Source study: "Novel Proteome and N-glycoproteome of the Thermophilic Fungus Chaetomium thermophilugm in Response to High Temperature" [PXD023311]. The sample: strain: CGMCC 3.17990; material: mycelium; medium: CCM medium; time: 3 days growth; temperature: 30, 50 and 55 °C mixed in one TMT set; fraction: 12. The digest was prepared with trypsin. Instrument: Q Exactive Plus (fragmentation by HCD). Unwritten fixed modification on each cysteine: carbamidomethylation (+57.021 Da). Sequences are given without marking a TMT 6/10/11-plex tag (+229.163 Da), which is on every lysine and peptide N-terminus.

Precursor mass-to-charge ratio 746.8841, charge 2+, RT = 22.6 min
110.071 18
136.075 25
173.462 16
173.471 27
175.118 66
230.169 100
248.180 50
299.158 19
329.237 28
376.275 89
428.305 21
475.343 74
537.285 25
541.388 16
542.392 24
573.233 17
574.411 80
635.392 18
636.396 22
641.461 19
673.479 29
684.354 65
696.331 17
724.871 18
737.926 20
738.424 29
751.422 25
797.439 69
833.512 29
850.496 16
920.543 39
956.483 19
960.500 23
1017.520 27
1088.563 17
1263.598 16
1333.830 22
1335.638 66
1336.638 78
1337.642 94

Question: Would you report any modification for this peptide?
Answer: No modification to report.

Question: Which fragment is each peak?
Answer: 175.118 = y1+ | 696.331 = y6+ | 956.483 = y8+ | 537.285 = b3+ | 684.354 = b4+ | 797.439 = b5+ | 960.500 = b6+ | 1017.520 = b7+ | 1088.563 = b8+ | 136.075 = Imm-Y | 230.169 = whole tag

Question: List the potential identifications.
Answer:
1. GSYFIYGATER: confident

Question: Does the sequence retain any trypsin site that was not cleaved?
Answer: Missed sites: 0.

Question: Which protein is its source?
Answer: Ubiquinol-cytochrome c chaperone domain-containing protein (CTHT_0025120, G0S5Q7, Chaetomium thermophilum), residues 92 to 102.

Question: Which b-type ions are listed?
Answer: b3, b4, b5, b6, b7 and b8.